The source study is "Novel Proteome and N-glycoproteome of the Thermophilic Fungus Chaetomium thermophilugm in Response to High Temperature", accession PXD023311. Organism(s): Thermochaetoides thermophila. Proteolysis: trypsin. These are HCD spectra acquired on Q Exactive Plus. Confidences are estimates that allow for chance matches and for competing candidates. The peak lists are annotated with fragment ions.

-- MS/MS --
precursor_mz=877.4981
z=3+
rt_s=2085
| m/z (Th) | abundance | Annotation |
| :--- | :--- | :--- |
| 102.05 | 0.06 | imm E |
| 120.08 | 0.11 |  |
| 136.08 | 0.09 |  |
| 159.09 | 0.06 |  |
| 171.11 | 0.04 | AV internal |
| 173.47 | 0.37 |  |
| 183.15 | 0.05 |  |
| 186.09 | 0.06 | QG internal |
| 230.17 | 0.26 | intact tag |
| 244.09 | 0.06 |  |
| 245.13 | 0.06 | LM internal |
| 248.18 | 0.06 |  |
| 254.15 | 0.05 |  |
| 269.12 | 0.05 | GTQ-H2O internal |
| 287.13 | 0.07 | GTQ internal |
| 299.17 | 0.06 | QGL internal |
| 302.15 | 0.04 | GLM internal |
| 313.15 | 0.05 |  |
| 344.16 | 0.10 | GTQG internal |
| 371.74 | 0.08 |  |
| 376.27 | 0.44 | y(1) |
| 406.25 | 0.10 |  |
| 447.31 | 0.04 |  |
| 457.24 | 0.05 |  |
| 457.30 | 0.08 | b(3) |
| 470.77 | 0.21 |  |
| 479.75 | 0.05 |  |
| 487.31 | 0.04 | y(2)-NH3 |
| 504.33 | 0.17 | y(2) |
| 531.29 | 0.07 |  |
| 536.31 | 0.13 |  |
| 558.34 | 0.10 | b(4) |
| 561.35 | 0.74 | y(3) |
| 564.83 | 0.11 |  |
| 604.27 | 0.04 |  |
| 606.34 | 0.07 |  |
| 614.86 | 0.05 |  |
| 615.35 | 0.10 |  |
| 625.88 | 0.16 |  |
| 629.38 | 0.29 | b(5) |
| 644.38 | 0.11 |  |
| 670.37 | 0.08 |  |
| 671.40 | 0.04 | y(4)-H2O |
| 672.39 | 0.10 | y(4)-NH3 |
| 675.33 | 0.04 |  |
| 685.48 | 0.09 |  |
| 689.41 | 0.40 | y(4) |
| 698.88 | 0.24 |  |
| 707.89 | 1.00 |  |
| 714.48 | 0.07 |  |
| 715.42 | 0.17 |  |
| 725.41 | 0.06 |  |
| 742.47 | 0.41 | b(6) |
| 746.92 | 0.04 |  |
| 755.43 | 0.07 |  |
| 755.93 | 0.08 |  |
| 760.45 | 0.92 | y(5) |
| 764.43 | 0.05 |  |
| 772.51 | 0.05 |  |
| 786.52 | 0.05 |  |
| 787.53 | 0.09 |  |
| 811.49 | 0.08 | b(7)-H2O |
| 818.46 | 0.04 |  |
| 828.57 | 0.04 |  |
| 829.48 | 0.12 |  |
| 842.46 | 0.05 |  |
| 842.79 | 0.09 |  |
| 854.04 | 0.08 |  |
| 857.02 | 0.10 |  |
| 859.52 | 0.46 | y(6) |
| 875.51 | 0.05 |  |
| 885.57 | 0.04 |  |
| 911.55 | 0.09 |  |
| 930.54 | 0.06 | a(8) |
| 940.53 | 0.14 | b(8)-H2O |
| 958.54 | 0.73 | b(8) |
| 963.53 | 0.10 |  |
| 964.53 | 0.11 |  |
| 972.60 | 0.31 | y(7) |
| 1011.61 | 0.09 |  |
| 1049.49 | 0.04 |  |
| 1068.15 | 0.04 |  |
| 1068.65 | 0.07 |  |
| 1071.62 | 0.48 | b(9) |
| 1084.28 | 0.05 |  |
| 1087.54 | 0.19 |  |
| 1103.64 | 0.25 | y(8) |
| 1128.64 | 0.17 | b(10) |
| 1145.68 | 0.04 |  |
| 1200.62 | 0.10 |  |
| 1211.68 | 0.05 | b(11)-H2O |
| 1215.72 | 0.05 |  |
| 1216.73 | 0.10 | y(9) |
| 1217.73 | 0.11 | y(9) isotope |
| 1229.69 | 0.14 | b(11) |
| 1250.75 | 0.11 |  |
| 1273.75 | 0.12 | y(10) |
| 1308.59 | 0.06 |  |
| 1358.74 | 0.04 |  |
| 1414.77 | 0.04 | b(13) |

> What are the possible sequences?
#1 [TMT6plex]-GAVTALSEIGTQGLMLVAQGQK[TMT6plex] | almost certain

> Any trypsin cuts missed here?
Missed cleavages: none.

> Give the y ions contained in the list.
y1, y2, y3, y4, y5, y6, y7, y8, y9 and y10.

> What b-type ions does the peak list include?
b3, b4, b5, b6, b8, b9, b10, b11 and b13.